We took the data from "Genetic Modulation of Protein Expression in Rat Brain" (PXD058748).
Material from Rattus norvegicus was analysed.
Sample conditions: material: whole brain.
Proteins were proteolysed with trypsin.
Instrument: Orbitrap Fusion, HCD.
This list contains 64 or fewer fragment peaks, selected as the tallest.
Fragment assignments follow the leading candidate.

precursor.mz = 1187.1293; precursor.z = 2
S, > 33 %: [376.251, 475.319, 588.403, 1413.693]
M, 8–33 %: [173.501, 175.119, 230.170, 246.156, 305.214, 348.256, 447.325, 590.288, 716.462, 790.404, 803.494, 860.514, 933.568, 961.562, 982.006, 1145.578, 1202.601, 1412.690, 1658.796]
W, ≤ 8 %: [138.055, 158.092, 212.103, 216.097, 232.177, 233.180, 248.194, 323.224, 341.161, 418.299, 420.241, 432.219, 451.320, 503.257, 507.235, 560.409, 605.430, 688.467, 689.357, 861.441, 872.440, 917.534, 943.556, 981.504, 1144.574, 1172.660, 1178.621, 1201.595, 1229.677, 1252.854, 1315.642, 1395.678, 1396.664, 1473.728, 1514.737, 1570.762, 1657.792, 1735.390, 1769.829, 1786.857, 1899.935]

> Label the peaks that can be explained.
* 158.092 = y1-NH3
* 175.119 = y1
* 212.103 = internal PN
* 216.097 = internal QS
* 246.156 = y2
* 305.214 = intact tag
* 341.161 = internal GPW
* 348.256 = a1
* 376.251 = b1
* 432.219 = y4
* 447.325 = a2
* 475.319 = b2
* 503.257 = y5
* 560.409 = a3
* 588.403 = b3
* 590.288 = y6
* 688.467 = a4
* 689.357 = y7
* 716.462 = b4
* 790.404 = y8
* 803.494 = b5
* 860.514 = b6
* 861.441 = y9
* 933.568 = a7
* 943.556 = b7-H2O
* 961.562 = b7
* 1144.574 = y11
* 1172.660 = b9
* 1178.621 = precursor-NH3^2+
* 1201.595 = y12
* 1229.677 = b10
* 1315.642 = y13
* 1412.690 = y14
* 1570.762 = y16
* 1657.792 = y17

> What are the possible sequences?
[+304.2071]-AVLQSGTPNGPWATVSAGEAR, 99%

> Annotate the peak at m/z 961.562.
Peak at m/z 961.562, assigned b7: the first 7 residues (AVLQSGT), charge 1+.

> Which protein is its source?
Acetylcholinesterase (Ache, P37136), residues 256 to 276.

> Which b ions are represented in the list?
b1, b2, b3, b4, b5, b6, b7, b9 and b10.

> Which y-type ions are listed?
y1, y2, y4, y5, y6, y7, y8, y9, y11, y12, y13, y14, y16 and y17.